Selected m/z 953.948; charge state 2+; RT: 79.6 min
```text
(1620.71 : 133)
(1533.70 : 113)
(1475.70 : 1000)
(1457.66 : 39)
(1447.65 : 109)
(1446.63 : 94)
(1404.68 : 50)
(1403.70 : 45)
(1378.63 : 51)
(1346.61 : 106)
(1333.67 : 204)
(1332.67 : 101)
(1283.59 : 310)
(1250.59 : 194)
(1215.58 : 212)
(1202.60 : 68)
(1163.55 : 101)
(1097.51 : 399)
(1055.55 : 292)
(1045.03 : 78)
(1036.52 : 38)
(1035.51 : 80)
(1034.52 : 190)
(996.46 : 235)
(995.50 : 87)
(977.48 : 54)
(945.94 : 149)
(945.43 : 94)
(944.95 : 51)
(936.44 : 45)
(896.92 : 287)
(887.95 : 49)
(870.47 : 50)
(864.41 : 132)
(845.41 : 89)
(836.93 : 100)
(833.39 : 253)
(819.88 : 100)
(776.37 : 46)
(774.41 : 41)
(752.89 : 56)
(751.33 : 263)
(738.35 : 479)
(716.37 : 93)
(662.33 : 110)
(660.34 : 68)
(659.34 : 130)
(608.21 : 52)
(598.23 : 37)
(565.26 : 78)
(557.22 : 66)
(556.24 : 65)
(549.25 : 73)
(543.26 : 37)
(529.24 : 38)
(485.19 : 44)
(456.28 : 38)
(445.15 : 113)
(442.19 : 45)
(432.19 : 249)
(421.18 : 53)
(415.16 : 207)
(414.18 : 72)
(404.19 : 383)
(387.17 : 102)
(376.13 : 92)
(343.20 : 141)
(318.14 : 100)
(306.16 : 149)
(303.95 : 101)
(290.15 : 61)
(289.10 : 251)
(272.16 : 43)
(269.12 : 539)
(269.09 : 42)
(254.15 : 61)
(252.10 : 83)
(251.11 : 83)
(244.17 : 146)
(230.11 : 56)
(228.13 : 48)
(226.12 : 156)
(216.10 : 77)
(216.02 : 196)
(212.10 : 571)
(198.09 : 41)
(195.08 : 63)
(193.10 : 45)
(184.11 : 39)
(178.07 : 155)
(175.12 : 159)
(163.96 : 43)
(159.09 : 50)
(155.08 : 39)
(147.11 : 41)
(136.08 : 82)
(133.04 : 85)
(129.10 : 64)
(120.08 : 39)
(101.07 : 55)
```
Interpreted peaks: y_1 +R = 175.12 | y_4 +C(cam)MV = 565.26 | y_6 +GE = 751.33 | y_7 +L = 864.41 | y_8 +L = 977.48 | y_9 +G = 1034.52 | y_10 +E = 1163.55 | y_11 +S = 1250.59 | y_12 +Q = 1378.63 | y_13 +P = 1475.70 | y_13^2+ = 738.35 | y_14^2+ +Y = 819.88 | y_16^2+ +PG = 896.92 | b_2 +NP = 212.10 | b_3 +G = 269.12 | b_4 +Y = 432.19 | b_5 +P = 529.24 | b_2-NH3 = 195.08 | b_3-H2O = 251.11 | b_3-NH3 = 252.10 | b_4-H2O = 414.18 | b_4-NH3 = 415.16 | a_2 = 184.11 | a_4 = 404.19 | parent-H2O^2+ = 944.95 | parent-NH3^2+ = 945.43 | internal PG = 155.08 | internal QS-H2O = 198.09 | internal QS = 216.10 | internal PQ = 226.12 | internal PGY = 318.14 | internal PQSE = 442.19 | internal PGYPQ = 543.26 | immonium Q = 101.07 | immonium C(cam) = 133.04 | immonium Y = 136.08 | parent-NH3^2+ isotope = 945.94
Sequence: NPGYPQSEGLLGEC(cam)MVR
Confidence: almost certain, 99%
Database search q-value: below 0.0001; Protein: Endophilin-A2 (Sh3gl1, Q62419); Residues: 83-99; Protein's organism: Mus musculus; Precursor neutral mass: 1905.881 Da
Likely co-fragmented peptide: C(cam)QSSYWTYGNIQDMR (2+, m/z 954.91): b_2 = 289.10 | y_2 = 306.16 | b_3 = 376.13 | y_3 = 421.18 | y_4 = 549.25 | y_5 = 662.33 | y_6 = 776.37 | y_7 = 833.39 | y_8 = 996.46 | y_9 = 1097.51 | y_10 = 1283.59 | y_13 = 1620.71

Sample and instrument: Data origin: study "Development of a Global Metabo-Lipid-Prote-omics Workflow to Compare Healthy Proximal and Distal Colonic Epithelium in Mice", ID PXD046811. Organism(s): Mus musculus. Conditions of this sample: genotype: wild type; health: healthy. The proteins underwent trypsin digestion. Fragmentation was carried out by HCD, with Q Exactive HF-X as the instrument.